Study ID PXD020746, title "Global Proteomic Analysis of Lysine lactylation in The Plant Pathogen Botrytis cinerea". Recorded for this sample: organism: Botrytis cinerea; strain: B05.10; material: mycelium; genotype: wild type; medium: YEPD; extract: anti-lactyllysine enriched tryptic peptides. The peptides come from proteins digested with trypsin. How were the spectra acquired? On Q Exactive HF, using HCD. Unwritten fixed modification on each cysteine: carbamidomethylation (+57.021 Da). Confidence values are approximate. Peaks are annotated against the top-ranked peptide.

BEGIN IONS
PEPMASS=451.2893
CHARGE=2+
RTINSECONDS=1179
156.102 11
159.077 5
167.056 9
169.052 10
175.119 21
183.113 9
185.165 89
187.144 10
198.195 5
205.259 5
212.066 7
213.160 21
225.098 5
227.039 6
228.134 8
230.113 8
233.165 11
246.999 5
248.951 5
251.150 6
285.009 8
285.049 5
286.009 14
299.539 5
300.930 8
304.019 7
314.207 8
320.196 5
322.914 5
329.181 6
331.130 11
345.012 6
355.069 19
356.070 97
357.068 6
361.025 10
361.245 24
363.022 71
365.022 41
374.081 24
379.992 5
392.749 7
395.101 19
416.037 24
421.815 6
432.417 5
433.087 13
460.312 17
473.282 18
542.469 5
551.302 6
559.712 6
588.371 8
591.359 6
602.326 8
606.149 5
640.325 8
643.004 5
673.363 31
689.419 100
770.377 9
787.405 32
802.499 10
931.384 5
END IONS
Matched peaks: y5 at 689.419; a2 at 185.165; y2 at 361.245; b2 at 213.160; y3 at 460.312; y6 at 802.499; y4 at 588.371; b3 at 314.207; y6-H2O^2 at 392.749; int. TQV at 329.181
Interpretation: VITQVK(hib)K
Conf.: very likely, 85%
Next best: VITQVKK(hib) [long shot, 5%]
The site of the modification is ambiguous.
Precursor error: -0.4 ppm; Bonds covered: 5 of 6; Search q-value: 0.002; Measured neutral mass: 900.564 Da; Stretches of unproven order: K6-K7